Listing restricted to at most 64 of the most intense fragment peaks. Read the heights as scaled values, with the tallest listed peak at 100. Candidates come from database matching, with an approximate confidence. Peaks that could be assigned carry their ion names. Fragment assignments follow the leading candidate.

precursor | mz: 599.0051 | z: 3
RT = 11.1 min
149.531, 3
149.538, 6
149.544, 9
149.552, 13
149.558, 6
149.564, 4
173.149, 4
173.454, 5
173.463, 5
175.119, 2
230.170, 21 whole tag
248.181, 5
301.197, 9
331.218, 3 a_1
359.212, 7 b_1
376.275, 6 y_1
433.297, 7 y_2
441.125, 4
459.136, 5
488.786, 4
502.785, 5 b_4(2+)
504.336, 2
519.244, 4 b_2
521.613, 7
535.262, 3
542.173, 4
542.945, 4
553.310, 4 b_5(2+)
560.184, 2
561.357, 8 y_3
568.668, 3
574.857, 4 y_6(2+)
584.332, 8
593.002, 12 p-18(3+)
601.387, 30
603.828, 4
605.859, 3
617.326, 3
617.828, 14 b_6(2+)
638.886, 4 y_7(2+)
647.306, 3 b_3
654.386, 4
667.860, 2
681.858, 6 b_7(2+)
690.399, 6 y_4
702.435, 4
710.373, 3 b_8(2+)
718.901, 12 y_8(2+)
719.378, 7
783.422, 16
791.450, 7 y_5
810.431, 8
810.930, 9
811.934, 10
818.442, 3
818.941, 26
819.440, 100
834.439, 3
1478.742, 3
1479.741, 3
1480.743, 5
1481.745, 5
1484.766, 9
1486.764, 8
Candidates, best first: {"[+229.1629]-EC[+57.0215]QK[+229.1629]TEQGK[+229.1629]": "99%"}
Modifications: a TMT 6/10/11-plex tag on the N-terminus, carbamidomethylation on C2, a TMT 6/10/11-plex tag on K4 and a TMT 6/10/11-plex tag on K9 | Error: +1.1 ppm | Explained intensity: 26% | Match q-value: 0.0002 | Protein match: Probable inactive serine protease 37 (PRSS37, A4D1T9) | Residues: 162-170 | Protein's organism: Homo sapiens | Measured neutral mass: 1793.993 Da | Stretches of unproven order: none

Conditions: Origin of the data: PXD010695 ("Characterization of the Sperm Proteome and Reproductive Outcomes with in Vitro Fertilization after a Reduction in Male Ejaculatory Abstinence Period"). The biological source of the sample is Homo sapiens. Sample details: material: sperm from semen; clinical group: normal. The protein sample was treated with trypsin for digestion. Fragment spectra were generated by HCD and measured on Orbitrap Fusion.